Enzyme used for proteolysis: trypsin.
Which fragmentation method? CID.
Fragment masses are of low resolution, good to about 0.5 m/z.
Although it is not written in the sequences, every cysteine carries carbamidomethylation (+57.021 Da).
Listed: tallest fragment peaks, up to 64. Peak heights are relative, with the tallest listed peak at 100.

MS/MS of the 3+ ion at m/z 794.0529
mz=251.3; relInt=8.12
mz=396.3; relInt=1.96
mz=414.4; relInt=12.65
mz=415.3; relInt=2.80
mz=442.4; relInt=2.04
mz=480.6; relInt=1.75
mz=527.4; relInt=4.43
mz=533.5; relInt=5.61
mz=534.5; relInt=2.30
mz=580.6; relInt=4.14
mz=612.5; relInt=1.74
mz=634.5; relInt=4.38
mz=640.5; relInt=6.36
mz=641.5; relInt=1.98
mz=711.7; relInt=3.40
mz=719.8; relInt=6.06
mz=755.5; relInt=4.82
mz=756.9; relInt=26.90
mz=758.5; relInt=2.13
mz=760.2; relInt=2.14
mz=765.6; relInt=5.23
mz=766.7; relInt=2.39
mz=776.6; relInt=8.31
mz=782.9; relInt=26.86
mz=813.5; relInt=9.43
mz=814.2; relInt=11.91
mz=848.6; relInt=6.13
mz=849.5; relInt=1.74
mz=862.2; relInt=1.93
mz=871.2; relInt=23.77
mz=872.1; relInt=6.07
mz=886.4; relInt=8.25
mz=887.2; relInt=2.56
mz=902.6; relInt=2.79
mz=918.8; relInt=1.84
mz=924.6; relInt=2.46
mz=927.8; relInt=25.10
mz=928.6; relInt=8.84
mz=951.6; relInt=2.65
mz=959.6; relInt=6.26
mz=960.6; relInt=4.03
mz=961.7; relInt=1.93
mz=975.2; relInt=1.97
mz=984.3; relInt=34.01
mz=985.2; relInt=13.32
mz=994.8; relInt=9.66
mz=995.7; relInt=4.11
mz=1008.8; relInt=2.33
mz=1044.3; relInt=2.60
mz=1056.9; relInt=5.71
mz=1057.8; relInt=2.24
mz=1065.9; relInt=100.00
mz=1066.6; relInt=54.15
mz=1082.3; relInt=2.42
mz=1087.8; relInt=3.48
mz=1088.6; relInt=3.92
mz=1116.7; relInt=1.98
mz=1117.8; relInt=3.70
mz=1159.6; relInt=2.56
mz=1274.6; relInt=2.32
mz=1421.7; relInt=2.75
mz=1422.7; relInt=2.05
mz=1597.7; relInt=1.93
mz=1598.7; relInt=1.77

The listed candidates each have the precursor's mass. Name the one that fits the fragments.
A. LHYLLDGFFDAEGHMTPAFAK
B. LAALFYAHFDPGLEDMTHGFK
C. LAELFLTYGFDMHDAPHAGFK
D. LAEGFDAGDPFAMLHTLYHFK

A, peptide LHYLLDGFFDAEGHMTPAFAK. Per candidate, the matched b and y ions number 26 for A, 3 for B, 4 for C and 3 for D.

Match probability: 0.99
Marked peaks: 251.3 [b2]; 414.4 [b3]; 415.3 [b3 M+1]; 527.4 [b4]; 533.5 [y5]; 534.5 [y5 M+1]; 580.6 [y11++]; 634.5 [y6]; 640.5 [b5]; 641.5 [b5 M+1]; 755.5 [b6]; 765.6 [y7]; 766.7 [y7 M+1]; 813.5 [y15++]; 871.2 [y16++]; 902.6 [y8]; 924.6 [b16++]; 927.8 [y17++]; 984.3 [y18++]; 1008.8 [b18++]; 1065.9 [y19++]; 1082.3 [b19++]; 1117.8 [b20++]; 1159.6 [y11]